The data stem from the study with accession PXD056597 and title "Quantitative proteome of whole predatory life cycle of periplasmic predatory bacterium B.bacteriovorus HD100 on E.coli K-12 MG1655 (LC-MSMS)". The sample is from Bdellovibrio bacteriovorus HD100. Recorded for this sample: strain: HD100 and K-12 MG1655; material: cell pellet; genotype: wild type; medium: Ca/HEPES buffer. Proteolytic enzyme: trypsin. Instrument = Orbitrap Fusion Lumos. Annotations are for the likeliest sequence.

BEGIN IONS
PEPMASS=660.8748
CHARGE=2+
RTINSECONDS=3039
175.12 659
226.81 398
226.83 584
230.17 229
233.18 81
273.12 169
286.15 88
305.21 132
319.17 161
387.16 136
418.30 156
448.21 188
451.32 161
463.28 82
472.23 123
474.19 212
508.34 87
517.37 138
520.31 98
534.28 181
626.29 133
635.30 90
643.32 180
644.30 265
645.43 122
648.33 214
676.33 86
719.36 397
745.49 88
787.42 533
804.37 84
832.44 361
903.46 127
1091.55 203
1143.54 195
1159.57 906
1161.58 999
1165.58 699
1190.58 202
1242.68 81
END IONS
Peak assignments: {"y1": 175.12, "cleaved tag": 305.21, "y3": 319.17, "b1": 418.30, "y4": 448.21, "b2": 517.37, "b3": 645.43, "y6": 676.33, "y7": 804.37, "y8": 903.46}
Interpretation: (+304.21)-LVQVEEGSR (prob. 99%)
Modified residues: a TMTpro tag on the N-terminus | Calculated monoisotopic mass: 1319.7370 Da | Mass error: -1.5 ppm | Matched intensity: 18% | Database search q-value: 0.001 | Precursor neutral mass: 1319.735 Da | Stretches of unproven order: V4-E5, G7-S8